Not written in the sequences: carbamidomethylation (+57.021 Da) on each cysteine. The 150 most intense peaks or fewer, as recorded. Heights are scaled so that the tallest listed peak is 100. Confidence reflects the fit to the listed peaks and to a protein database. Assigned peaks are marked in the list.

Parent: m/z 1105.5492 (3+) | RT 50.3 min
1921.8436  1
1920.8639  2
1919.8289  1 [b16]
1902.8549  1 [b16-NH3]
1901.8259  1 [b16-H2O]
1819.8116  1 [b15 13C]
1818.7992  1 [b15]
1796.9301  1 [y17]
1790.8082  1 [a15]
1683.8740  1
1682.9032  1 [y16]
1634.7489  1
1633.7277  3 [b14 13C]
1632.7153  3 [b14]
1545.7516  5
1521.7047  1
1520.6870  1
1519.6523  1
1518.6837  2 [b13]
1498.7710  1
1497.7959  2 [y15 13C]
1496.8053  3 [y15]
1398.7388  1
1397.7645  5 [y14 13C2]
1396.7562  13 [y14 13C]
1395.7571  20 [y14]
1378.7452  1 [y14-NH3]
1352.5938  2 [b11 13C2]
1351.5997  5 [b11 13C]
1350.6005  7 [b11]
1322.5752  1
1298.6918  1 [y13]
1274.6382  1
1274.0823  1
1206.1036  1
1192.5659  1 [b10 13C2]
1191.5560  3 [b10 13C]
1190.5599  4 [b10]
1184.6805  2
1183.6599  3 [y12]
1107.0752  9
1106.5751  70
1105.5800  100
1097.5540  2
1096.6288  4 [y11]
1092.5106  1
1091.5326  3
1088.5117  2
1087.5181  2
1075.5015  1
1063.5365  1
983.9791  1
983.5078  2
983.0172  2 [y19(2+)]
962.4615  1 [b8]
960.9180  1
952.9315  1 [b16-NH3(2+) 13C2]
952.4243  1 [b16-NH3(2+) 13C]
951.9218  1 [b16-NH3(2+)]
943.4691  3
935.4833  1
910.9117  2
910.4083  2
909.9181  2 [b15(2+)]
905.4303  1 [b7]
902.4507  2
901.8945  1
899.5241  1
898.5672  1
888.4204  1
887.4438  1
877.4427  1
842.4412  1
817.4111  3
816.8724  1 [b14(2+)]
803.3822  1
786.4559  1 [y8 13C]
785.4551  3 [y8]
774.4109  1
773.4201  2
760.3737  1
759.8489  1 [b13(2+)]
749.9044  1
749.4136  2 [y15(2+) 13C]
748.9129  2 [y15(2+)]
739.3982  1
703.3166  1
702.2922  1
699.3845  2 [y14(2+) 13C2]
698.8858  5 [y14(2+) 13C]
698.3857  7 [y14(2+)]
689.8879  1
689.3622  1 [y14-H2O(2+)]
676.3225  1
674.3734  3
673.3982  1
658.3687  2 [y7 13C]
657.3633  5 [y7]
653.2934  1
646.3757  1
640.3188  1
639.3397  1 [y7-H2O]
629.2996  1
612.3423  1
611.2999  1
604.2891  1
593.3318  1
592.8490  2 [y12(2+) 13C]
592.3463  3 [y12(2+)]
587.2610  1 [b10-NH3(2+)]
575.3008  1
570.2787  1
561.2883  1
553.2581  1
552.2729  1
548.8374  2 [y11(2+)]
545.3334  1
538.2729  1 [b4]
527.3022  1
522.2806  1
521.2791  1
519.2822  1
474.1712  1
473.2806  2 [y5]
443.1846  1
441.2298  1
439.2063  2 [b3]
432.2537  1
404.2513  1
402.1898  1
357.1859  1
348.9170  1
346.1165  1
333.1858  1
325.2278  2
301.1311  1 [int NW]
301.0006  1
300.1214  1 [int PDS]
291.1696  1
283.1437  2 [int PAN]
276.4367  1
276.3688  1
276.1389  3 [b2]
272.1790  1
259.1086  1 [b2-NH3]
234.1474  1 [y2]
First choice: FQYVETHGEVCPANWTPDSPTIKPSPAASK (confident)
Modified residues: only the fixed ones | Formula: C148H220N38O47S | Calculated mass: 3313.5714 Da | Mass error: +16.4 ppm | Backbone bonds with an ion: 18 of 29 | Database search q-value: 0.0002

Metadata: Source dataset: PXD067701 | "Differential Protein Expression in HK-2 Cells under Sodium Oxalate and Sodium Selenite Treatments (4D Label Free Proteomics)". The sample was sourced from Homo sapiens. Sample details: strain: HK-2; material: cells; treatment: sodium oxalate. Digestion protease: trypsin. Instrument = Q Exactive; fragmentation = HCD.